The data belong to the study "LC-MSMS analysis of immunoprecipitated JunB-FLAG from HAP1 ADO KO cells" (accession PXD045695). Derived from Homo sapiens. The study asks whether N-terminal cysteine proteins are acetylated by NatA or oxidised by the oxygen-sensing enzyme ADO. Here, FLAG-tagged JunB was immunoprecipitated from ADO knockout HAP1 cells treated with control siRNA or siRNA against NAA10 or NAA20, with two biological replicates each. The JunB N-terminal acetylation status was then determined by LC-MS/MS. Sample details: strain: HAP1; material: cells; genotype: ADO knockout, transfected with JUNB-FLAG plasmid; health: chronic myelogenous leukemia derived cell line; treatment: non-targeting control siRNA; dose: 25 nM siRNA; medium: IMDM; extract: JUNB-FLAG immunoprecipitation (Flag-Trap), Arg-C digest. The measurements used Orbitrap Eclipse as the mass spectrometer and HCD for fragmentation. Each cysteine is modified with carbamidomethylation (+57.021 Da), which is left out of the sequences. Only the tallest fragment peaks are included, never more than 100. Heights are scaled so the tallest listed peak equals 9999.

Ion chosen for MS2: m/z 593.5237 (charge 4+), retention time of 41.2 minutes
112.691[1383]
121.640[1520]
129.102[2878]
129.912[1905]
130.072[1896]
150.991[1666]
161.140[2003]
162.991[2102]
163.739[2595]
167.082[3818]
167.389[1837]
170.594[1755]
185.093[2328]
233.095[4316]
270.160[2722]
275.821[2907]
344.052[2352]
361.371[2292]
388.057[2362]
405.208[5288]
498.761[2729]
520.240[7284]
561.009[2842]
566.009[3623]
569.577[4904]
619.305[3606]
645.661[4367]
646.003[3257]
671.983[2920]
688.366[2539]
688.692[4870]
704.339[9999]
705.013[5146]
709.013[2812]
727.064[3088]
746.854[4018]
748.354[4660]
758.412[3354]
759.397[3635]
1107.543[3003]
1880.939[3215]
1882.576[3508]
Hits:
#1 EMPPSDKTPLHCVMEVDTER (probable)
Modifications: only the fixed ones
Formula: C98H159N27O35S3
Error: +0.1 ppm
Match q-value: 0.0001
Source protein: ATP-binding cassette sub-family F member 2 (ABCF2, Q9UG63)
Observed mass: 2370.066 Da
Peak annotations: 704.339 y18^3+, 520.240 y4, 405.208 y3, 748.354 y6, 233.095 a2, 746.854 b13^2+, 619.305 y5, 671.983 y17^3+